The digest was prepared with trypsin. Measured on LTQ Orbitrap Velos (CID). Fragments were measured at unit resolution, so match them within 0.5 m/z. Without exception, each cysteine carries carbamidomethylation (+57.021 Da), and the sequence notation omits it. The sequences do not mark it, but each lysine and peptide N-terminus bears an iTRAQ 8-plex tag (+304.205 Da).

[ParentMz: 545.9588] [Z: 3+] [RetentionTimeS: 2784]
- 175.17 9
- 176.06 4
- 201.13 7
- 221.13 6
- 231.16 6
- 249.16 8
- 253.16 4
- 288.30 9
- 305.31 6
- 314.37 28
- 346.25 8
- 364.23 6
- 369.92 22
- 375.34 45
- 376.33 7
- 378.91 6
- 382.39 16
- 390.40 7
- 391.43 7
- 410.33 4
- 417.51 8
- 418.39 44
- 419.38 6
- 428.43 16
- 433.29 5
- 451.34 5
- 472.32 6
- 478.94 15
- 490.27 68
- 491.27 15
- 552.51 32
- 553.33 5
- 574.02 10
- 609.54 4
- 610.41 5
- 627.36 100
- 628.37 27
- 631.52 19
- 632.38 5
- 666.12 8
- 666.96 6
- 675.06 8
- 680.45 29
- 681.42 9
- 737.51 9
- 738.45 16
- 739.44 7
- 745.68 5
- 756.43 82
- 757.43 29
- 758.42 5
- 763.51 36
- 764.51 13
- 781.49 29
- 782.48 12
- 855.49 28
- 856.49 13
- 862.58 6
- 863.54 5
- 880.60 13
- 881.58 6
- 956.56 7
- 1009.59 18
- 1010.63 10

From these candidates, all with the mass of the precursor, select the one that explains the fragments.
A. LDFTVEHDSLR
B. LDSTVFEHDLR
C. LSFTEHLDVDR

The peptide is LDFTVEHDSLR (A). b and y ions matched to peaks: 22 for A, 6 for B and 3 for C.

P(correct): 99%
Marked peaks: 175.17 y1, 288.30 y2, 375.34 y3, 490.27 y4, 627.36 y5, 314.37 y5++, 756.43 y6, 378.91 y6++, 855.49 y7, 428.43 y7++, 956.56 y8, 478.94 y8++, 552.51 y9++, 418.39 b1, 680.45 b3, 781.49 b4, 880.60 b5, 1009.59 b6, 574.02 b7++, 631.52 b8++, 675.06 b9++, 472.32 y4-H2O, 305.31 y5-H2O++, 738.45 y6-H2O, 369.92 y6-H2O++, 763.51 b4-H2O, 862.58 b5-H2O, 390.40 a1, 376.33 y3 isotope, 419.38 b1 isotope, 491.27 y4 isotope, 628.37 y5 isotope, 681.42 b3 isotope, 757.43 y6 isotope, 764.51 b4-H2O isotope, 782.48 b4 isotope, 856.49 y7 isotope, 881.58 b5 isotope, 1010.63 b6 isotope